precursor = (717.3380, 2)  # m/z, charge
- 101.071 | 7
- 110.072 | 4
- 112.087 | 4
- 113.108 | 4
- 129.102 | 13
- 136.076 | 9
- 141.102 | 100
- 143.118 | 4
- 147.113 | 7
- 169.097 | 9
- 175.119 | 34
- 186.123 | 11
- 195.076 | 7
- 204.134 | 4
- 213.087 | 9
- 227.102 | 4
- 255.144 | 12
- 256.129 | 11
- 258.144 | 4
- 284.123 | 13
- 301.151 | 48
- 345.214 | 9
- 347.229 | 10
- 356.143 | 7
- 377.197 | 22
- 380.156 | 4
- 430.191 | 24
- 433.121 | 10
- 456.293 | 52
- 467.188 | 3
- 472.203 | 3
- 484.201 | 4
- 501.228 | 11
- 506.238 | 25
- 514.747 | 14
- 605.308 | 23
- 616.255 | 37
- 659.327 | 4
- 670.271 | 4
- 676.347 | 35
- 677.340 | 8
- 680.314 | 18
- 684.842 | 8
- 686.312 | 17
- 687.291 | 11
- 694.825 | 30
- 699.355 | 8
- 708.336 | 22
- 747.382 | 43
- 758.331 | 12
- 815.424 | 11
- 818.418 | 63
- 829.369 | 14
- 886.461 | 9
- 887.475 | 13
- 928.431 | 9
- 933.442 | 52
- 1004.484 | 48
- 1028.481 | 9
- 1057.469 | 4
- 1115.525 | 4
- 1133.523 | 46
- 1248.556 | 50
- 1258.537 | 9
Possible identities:
  (+57.02)-KDEADAAAVEAMR, 75%
  K(+57.02)DEADAAAVEAMR, 10%
Too few site-determining ions to place the modification firmly.
Measured neutral mass: 1432.661 Da
Fragment ions for the leading candidate: 112.087 is immonium R-NH3; 175.119 is y1; 186.123 is b1; 284.123 is b2-NH3; 301.151 is b2; 377.197 is y3; 430.191 is b3; 484.201 is b4-NH3; 501.228 is b4; 506.238 is y4; 605.308 is y5; 616.255 is b5; 659.327 is y6-NH3; 670.271 is b6-NH3; 676.347 is y6; 687.291 is b6; 708.336 is precursor-H2O(2+); 747.382 is y7; 758.331 is b7; 818.418 is y8; 829.369 is b8; 928.431 is b9; 933.442 is y9; 1004.484 is y10; 1057.469 is b10; 1115.525 is y11-H2O; 1133.523 is y11; 1248.556 is y12

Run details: The peptides result from digestion with trypsin. The peptide ions were fragmented by HCD; the mass spectrometer was Q Exactive.